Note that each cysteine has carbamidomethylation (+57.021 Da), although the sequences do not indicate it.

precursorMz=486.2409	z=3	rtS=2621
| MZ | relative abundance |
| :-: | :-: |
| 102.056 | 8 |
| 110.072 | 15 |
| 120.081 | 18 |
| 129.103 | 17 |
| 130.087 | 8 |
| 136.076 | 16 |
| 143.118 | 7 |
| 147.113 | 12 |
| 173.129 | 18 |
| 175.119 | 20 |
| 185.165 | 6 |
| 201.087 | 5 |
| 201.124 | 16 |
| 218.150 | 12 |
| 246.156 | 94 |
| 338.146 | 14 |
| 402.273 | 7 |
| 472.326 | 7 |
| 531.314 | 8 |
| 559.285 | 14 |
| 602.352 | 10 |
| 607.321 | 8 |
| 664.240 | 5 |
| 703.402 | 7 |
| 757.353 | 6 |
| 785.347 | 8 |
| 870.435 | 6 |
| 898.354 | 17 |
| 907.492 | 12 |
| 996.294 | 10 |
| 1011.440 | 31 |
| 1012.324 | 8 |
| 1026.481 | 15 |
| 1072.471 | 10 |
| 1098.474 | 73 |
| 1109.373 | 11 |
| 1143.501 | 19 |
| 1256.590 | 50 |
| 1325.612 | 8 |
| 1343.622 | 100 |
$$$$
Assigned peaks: y1 = 175.119; y2 = 246.156; y5 = 559.285; y10 = 1072.471; y11 = 1143.501; y12 = 1256.590; y13 = 1343.622; b2 = 201.124; y13-18 = 1325.612; a2 = 173.129; imm. Y = 136.076
Suggested sequence: ISLAYAAGEPTDAR + a sodium ion in place of a proton (+21.982 Da) (site open)
Match confidence: 90%
Precursor neutral mass: 1455.701 Da

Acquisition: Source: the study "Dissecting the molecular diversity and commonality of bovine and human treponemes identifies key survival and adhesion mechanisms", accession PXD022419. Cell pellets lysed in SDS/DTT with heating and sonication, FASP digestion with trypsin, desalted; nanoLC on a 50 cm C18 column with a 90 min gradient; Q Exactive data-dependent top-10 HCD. Sample conditions: organism: Treponema phagedenis; material: cell pellet. Protein digestion was performed with trypsin. What were the spectra measured on? Q Exactive.